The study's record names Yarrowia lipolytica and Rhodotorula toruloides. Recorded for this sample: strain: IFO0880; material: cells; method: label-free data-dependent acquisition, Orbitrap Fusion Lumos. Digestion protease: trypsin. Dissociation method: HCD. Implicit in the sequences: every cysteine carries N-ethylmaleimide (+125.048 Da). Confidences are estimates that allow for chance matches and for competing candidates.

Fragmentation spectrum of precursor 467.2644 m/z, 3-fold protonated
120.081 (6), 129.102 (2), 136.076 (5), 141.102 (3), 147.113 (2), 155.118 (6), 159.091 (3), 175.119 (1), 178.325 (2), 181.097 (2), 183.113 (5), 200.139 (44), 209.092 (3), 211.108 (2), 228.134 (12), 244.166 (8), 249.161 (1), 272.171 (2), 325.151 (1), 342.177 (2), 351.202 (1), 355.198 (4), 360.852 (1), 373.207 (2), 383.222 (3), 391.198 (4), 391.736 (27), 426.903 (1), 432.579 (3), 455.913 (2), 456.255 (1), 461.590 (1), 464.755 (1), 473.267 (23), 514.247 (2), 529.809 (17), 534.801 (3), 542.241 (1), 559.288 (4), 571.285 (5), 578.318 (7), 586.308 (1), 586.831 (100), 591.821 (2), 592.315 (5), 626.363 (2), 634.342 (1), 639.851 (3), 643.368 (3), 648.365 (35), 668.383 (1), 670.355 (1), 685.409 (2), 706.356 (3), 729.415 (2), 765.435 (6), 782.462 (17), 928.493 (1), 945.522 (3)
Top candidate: NINLYPGSLRPR, very strong, 99%
Modified residues: none
Mass error: -1.3 ppm
Bond coverage: 8 of 11
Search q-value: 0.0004
Observed mass: 1398.771 Da
Order not shown by the fragments: G7-R10
Peak identities:
120.081 (6) [n/a], 129.102 (2) [n/a], 136.076 (5) [Y immonium], 141.102 (3) [n/a], 147.113 (2) [n/a], 155.118 (6) [n/a], 159.091 (3) [n/a], 175.119 (1) [y1], 178.325 (2) [n/a], 181.097 (2) [n/a], 183.113 (5) [n/a], 200.139 (44) [a2], 209.092 (3) [n/a], 211.108 (2) [b2-NH3], 228.134 (12) [b2], 244.166 (8) [n/a], 249.161 (1) [n/a], 272.171 (2) [y2], 325.151 (1) [b3-NH3], 342.177 (2) [b3], 351.202 (1) [n/a], 355.198 (4) [internal PGSL], 360.852 (1) [n/a], 373.207 (2) [n/a], 383.222 (3) [y7-NH3²⁺], 391.198 (4) [internal NLY], 391.736 (27) [y7²⁺], 426.903 (1) [n/a], 432.579 (3) [n/a], 455.913 (2) [n/a], 456.255 (1) [n/a], 461.590 (1) [precursor-NH3³⁺], 464.755 (1) [y8-NH3²⁺], 473.267 (23) [y8²⁺], 514.247 (2) [n/a], 529.809 (17) [y9²⁺], 534.801 (3) [n/a], 542.241 (1) [n/a], 559.288 (4) [n/a], 571.285 (5) [n/a], 578.318 (7) [y10-NH3²⁺], 586.308 (1) [n/a], 586.831 (100) [y10²⁺], 591.821 (2) [n/a], 592.315 (5) [n/a], 626.363 (2) [n/a], 634.342 (1) [n/a], 639.851 (3) [n/a], 643.368 (3) [y11²⁺], 648.365 (35) [n/a], 668.383 (1) [y6-NH3], 670.355 (1) [n/a], 685.409 (2) [y6], 706.356 (3) [n/a], 729.415 (2) [n/a], 765.435 (6) [y7-NH3], 782.462 (17) [y7], 928.493 (1) [y8-NH3], 945.522 (3) [y8]